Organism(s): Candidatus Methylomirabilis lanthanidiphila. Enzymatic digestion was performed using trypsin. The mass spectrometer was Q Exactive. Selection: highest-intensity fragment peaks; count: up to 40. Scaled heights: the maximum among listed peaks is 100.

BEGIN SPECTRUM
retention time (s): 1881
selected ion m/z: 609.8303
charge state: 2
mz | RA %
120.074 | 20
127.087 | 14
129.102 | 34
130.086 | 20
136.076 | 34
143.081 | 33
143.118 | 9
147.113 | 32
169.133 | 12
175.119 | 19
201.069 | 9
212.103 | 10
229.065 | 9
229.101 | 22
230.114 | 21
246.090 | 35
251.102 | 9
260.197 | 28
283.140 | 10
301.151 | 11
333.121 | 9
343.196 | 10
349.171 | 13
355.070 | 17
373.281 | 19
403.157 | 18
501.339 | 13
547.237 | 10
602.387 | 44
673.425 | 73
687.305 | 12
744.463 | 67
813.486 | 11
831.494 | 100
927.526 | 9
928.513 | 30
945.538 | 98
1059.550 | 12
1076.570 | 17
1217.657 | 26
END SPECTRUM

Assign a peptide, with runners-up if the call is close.
AAMNSAATQILK
ID confidence: almost certain
Other candidates: nothing close

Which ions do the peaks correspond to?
{"y8": 831.494, "y9": 945.538, "y6": 673.425, "y7": 744.463, "y5": 602.387, "int MN": 246.090, "y1-H2O": 129.102, "b2": 143.081, "y1": 147.113, "y9-NH3": 928.513, "y2": 260.197, "int TQ": 230.114, "y1-NH3": 130.086, "y3": 373.281, "y10": 1076.570, "y4": 501.339, "y10-NH3": 1059.550, "int ATQ": 301.151, "y8-H2O": 813.486, "int TQI": 343.196, "int ATQ-H2O": 283.140, "int TQ-H2O": 212.103, "int MNS": 333.121, "y9-H2O": 927.526}